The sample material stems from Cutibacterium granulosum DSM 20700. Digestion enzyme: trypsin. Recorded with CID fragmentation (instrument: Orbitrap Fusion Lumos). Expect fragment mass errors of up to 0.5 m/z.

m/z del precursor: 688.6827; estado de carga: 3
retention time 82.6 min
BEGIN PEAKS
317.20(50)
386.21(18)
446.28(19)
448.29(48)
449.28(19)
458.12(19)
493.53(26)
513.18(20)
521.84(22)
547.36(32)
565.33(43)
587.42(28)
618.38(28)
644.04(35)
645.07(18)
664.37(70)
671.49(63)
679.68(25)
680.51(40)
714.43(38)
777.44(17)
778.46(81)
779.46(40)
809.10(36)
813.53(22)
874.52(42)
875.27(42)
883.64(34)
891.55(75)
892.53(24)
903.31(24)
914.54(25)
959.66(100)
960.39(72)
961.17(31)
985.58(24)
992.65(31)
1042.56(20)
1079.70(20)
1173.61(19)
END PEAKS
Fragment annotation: 317.20 is y3 +GLK; 448.29 is y4 +M; 547.36 is y5 +V; 618.38 is y6 +A; 778.46 is y7 +C(cam); 891.55 is y8 +I; 446.28 is y8^2; 1079.70 is y10 +GM; 914.54 is b8; 458.12 is b8^2; 985.58 is b9 +A; 493.53 is b9^2; 1042.56 is b10 +G; 521.84 is b10^2; 1173.61 is b11 +M; 587.42 is b11^2; 644.04 is b12^2 +I; 809.10 is b15^2 +C(cam)AV; 874.52 is b16^2 +M; 903.31 is b17^2 +G; 959.66 is b18^2 +L; 449.28 is y4 13C; 779.46 is y7 13C; 892.53 is y8 13C
Proposed peptide: REEISEIGAGMIC(cam)AVMGLK
Match confidence: 0.99
Other candidates: none in contention
Theoretical neutral mass: 2063.0214 Da
Precursor mass error: +2.4 ppm
Explained intensity: 59%
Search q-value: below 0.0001
Source protein: Elongation factor G (fusA, A0A9X5LUN3)
Residues: 365-383
Protein's organism: Cutibacterium granulosum